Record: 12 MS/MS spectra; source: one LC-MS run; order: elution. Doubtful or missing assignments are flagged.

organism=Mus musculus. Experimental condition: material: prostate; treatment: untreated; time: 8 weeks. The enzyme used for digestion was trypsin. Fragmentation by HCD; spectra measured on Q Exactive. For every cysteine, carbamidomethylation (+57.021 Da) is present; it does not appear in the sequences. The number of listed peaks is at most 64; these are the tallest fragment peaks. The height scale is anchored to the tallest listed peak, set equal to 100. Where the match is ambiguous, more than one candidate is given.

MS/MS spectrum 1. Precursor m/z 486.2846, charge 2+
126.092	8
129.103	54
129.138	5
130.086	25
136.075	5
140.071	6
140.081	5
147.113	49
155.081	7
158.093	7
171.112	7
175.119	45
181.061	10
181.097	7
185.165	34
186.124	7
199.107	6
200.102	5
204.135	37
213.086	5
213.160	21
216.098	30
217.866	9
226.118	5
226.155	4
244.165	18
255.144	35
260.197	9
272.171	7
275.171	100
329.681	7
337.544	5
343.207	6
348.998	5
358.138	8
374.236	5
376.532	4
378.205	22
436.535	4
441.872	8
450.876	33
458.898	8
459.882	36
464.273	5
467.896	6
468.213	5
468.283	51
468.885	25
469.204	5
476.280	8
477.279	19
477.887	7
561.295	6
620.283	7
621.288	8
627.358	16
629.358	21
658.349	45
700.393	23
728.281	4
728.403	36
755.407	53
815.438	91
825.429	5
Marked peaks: 147.11 y_1, 204.14 y_2, 561.30 y_6, 658.35 y_7, 329.68 y_7²⁺, 186.12 b_2, 129.10 y_1-H2O, 130.09 y_1-NH3, 477.28 parent-H2O²⁺
ID: KGKPGKGDGK - leaning

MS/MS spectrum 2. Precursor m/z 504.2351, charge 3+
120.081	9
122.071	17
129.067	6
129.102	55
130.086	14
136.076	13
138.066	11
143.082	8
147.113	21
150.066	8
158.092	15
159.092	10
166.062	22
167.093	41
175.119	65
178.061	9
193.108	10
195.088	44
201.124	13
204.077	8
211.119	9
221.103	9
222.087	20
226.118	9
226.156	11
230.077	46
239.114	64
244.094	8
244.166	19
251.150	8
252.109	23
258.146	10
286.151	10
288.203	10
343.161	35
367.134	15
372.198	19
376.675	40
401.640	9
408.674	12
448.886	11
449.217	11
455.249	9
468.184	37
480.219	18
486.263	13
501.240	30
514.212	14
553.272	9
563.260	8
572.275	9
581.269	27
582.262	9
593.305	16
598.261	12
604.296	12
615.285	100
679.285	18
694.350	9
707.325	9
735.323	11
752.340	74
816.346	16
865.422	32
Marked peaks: no ion series assigned
ID: no reliable match

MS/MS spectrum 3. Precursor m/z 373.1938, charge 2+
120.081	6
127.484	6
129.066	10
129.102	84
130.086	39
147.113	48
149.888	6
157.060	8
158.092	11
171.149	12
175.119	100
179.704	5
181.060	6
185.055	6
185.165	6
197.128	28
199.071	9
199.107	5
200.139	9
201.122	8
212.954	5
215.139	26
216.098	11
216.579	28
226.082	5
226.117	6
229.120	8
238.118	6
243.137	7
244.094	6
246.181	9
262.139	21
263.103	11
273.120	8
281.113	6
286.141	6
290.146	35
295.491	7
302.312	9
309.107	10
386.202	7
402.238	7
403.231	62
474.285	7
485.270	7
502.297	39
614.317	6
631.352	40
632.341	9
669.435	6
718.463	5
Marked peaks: no ion series assigned
ID: no confident match

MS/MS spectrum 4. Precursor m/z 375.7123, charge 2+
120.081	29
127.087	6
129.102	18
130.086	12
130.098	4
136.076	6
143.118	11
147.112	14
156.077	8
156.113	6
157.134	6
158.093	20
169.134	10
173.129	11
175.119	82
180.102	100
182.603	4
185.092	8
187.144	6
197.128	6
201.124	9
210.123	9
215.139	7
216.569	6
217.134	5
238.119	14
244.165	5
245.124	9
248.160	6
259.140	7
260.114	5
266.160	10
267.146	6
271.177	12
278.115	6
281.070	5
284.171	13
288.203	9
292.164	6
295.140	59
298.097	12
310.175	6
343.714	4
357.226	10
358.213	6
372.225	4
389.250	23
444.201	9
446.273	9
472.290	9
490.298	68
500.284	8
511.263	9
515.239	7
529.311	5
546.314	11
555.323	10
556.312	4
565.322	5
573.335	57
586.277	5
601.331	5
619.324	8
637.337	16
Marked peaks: no ion series assigned
ID: not identified

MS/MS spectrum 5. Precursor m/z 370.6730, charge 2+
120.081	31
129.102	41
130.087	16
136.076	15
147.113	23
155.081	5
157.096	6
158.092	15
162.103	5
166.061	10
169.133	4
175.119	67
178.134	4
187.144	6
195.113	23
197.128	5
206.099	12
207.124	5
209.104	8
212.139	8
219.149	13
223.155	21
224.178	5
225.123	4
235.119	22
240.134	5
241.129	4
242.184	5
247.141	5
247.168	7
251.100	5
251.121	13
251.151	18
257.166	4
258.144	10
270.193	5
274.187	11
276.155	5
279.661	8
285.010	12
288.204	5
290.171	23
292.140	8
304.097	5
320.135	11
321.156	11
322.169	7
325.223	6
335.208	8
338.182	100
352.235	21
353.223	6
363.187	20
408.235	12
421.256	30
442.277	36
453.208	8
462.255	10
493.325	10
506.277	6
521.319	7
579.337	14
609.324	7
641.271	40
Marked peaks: no ion series assigned
ID: unidentified

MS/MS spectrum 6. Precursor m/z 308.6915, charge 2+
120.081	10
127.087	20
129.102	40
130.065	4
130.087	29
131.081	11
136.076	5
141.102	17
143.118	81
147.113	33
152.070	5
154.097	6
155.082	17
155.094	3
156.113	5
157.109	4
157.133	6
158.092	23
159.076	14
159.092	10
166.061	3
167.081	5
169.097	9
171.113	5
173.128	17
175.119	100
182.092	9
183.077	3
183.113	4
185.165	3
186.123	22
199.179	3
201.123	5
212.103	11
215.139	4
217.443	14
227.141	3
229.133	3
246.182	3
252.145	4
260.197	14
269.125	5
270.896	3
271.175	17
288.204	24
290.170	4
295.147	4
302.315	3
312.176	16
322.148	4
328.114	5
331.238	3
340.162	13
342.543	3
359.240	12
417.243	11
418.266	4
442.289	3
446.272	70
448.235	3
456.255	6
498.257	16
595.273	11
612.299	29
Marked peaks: no ion series assigned
ID: unknown

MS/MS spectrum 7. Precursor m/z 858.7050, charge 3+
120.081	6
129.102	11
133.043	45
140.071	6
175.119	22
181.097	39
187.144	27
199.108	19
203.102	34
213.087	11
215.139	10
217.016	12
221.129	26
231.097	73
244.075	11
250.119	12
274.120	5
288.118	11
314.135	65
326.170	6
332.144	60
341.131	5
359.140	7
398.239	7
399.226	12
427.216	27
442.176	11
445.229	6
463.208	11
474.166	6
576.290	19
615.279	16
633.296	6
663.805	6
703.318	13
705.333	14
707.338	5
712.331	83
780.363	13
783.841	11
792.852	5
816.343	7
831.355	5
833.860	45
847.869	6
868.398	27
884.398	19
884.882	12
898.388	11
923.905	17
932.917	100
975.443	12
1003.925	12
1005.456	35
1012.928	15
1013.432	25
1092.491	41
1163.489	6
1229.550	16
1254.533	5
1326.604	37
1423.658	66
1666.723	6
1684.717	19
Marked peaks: 175.12 y_1, 633.30 y_5, 780.36 y_6, 975.44 y_16²⁺, 1163.49 y_19²⁺, 615.28 y_5-H2O, 831.36 b_14-H2O²⁺, 221.13 a_2, 120.08 Imm-F, 133.04 Imm-C(cam)
ID: TFCSEPEKVDKDNEDFQESNR - leaning

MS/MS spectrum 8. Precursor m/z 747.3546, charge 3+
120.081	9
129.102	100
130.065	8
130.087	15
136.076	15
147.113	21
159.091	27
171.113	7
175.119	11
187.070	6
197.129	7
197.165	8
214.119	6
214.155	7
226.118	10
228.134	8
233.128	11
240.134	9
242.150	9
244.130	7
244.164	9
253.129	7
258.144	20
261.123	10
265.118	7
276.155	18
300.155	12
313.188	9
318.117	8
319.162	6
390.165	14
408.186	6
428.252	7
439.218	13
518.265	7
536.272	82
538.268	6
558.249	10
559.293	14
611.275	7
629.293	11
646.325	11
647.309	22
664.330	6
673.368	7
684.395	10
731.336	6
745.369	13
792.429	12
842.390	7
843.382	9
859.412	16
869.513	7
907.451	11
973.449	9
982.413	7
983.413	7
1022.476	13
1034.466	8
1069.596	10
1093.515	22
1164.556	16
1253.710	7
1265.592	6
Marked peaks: no ion series assigned
ID: none found

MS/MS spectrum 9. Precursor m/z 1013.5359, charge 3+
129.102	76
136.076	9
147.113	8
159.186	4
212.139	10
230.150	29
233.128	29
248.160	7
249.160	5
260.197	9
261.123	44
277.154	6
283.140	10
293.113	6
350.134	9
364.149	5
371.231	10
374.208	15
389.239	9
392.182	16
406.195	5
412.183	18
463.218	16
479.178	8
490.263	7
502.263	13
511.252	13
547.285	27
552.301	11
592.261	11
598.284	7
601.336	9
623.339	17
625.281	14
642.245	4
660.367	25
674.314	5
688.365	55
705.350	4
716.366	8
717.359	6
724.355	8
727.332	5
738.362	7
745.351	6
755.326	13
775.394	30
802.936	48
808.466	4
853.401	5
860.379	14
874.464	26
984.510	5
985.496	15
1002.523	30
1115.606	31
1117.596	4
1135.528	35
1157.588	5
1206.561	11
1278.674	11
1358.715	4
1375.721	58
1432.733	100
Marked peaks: no ion series assigned
ID: unassigned

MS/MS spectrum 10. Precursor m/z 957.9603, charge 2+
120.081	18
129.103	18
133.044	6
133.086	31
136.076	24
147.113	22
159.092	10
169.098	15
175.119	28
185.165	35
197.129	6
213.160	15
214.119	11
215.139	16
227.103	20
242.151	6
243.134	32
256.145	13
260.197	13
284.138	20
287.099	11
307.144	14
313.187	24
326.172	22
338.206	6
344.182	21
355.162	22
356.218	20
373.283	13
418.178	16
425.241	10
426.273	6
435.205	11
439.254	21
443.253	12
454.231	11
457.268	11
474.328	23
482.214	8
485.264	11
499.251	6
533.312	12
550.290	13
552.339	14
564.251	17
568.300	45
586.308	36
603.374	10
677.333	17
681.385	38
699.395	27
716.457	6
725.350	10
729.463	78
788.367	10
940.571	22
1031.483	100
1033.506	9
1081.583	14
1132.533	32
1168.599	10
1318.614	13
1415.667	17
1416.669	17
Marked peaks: no ion series assigned
ID: no reliable match

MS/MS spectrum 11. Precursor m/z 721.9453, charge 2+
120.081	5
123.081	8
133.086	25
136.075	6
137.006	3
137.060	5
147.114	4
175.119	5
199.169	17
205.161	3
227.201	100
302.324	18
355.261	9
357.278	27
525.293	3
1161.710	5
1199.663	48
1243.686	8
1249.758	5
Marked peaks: no ion series assigned
ID: no confident match

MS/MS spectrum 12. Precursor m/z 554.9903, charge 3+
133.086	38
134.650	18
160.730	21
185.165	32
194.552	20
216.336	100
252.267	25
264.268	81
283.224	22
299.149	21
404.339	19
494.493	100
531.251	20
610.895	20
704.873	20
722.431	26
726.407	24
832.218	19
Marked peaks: no ion series assigned
ID: unknown